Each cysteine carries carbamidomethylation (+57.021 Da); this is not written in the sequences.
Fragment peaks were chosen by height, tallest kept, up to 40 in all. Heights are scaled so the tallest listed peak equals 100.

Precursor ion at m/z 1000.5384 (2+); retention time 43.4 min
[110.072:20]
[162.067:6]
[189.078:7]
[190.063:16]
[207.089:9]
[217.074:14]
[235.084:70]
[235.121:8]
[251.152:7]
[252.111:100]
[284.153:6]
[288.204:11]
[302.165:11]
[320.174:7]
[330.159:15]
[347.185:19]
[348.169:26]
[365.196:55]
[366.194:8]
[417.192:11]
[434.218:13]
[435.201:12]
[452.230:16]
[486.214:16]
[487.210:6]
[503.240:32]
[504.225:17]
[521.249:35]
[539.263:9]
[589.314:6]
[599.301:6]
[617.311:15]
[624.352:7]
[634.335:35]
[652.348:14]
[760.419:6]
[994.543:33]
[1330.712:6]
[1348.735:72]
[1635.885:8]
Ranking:
- NHLSSIPSGLPHTLEELR - 0.90
Modifications: none
Monoisotopic mass: 1999.0487 Da
Source protein: Leucine-rich repeat transmembrane protein FLRT1 (FLRT1, Q9NZU1)
Peaks accounted for: 288.20 [y2 +LR], 760.42 [y6], 994.54 [y8 +PH], 1348.74 [y12], 1635.89 [y15 +SSI], 252.11 [b2 +NH], 365.20 [b3 +L], 452.23 [b4 +S], 539.26 [b5 +S], 652.35 [b6 +I], 1330.71 [y12-H2O], 235.08 [b2-NH3], 347.19 [b3-H2O], 348.17 [b3-NH3], 434.22 [b4-H2O], 435.20 [b4-NH3], 521.25 [b5-H2O], 634.34 [b6-H2O], 624.35 [a6], 235.12 [PH internal], 251.15 [HL internal], 589.31 [PSGLPH internal], 110.07 [immonium H]

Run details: The analysed material came from Homo sapiens. Proteolysis was carried out with trypsin. Fragmentation type: HCD.